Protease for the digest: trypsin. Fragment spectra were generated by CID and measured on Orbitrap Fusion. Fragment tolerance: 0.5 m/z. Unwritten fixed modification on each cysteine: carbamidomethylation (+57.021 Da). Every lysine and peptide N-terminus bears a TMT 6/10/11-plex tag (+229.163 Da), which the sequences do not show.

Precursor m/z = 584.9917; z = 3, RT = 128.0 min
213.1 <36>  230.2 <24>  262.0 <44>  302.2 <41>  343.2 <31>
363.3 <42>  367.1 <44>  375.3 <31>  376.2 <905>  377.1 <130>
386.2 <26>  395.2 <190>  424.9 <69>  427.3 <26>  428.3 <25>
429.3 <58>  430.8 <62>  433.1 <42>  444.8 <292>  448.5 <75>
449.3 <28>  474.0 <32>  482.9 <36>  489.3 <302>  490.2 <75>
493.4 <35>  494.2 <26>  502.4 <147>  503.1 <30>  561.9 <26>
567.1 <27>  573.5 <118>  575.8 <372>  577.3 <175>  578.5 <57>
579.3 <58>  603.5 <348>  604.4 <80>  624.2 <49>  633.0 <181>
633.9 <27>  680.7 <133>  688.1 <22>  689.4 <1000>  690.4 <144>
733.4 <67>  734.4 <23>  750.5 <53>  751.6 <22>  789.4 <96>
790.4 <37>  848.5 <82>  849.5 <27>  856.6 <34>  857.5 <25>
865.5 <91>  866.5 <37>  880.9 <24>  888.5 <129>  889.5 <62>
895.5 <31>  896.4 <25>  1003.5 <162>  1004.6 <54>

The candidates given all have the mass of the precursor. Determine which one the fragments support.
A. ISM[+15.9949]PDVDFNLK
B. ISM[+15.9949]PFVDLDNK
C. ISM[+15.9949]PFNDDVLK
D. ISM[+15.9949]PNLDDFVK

A. The matched b and y ions number 15 for A, 5 for B, 5 for C and 5 for D.

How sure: very strong, 99%
Fragment matches: y1 = 376.2, y2 = 489.3, y3 = 603.5, y4 = 750.5, y5 = 865.5, y6^2 = 482.9, b1 = 343.2, b3 = 577.3, b5 = 789.4, b5^2 = 395.2, b6 = 888.5, b6^2 = 444.8, b7 = 1003.5, b7^2 = 502.4, b8^2 = 575.8, b9^2 = 633.0, b10^2 = 689.4, y4-NH3 = 733.4, y5-NH3 = 848.5, y1 isotope = 377.1, y2 isotope = 490.2, y3 isotope = 604.4, y4-NH3 isotope = 734.4, y4 isotope = 751.6, b5 isotope = 790.4, y5-NH3 isotope = 849.5, y5 isotope = 866.5, b6 isotope = 889.5, b7 isotope = 1004.6